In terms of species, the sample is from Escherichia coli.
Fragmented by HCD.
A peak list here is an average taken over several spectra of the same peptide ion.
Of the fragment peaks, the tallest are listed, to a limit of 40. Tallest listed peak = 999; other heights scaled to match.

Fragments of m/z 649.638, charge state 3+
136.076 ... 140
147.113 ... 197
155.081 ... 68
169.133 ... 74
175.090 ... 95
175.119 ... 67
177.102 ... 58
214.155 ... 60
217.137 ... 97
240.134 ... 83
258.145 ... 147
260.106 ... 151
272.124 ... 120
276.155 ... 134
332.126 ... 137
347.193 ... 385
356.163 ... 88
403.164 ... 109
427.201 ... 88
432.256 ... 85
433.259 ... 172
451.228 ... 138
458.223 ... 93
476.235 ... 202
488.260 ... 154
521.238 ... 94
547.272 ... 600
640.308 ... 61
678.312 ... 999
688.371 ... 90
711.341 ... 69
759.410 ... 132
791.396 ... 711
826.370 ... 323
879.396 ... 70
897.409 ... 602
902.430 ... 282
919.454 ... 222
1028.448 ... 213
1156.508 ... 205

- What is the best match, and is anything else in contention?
  KYGFGSADAMQIMAEAEK
Est. probability: 99%

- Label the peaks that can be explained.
  m/z 678.312: y(6)
m/z 791.396: y(7)
m/z 897.409: b(9)
m/z 547.272: y(5)
m/z 347.193: y(3)
m/z 826.370: b(8)
m/z 902.430: y(8)-NH3
m/z 919.454: y(8)
m/z 1028.448: b(10)
m/z 1156.508: b(11)
m/z 476.235: y(4)
m/z 147.113: y(1)
m/z 260.106: int(MQ)
m/z 258.145: y(2)-H2O
m/z 136.076: Y immonium
m/z 451.228: y(8)-H2O++
m/z 332.126: int(MAE)
m/z 276.155: y(2)
m/z 272.124: int(AEA)
m/z 403.164: int(MAEA)
m/z 458.223: y(4)-H2O
m/z 879.396: b(9)-H2O
m/z 711.341: b(7)
m/z 640.308: b(6)

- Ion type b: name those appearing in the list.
  b6, b7, b8, b9, b10 and b11.